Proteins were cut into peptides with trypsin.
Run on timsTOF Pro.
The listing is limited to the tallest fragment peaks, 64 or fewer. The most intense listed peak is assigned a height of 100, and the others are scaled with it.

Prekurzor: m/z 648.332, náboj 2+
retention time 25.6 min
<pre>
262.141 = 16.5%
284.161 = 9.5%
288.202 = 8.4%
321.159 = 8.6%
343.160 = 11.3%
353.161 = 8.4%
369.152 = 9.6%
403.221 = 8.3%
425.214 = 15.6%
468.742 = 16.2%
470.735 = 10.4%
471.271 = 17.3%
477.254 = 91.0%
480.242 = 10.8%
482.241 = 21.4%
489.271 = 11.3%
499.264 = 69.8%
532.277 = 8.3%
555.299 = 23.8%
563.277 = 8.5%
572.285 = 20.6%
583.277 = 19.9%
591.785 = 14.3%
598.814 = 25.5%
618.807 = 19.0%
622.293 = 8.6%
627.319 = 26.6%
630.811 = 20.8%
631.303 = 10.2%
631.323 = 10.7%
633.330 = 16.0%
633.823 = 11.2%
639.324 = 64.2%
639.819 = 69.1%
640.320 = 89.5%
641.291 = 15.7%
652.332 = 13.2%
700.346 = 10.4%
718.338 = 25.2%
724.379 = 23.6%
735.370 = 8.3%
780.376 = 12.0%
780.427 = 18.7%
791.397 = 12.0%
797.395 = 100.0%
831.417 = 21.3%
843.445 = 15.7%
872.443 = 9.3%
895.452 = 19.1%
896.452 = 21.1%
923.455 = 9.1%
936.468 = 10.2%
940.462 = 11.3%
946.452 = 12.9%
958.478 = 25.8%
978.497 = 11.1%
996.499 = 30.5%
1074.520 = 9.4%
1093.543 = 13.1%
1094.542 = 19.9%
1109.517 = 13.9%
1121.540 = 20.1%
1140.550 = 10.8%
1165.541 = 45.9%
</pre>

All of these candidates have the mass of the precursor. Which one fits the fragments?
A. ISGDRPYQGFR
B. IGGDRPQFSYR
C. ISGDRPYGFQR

B.

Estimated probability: 0.99
Explained peaks:
| m/z | ion |
|---|---|
| 321.159 | y2-NH3 |
| 343.160 | b4 |
| 425.214 | y3 |
| 468.742 | y7-NH3++ |
| 470.735 | b9-H2O++ |
| 471.271 | a5 |
| 477.254 | y7++ |
| 482.241 | b5-NH3 |
| 499.264 | b5 |
| 563.277 | y9++ |
| 572.285 | y4 |
| 583.277 | y10-NH3++ |
| 591.785 | y10++ |
| 639.324 | precursor-H2O++ |
| 639.819 | precursor-NH3++ |
| 640.320 | precursor-NH3++ iso1 |
| 700.346 | y5 |
| 724.379 | b7 |
| 780.376 | y6-NH3 |
| 797.395 | y6 |
| 936.468 | y7-NH3 |
| 940.462 | b9-H2O |
| 958.478 | b9 |
| 1093.543 | a10 |
| 1121.540 | b10 |
| 1165.541 | y10-NH3 |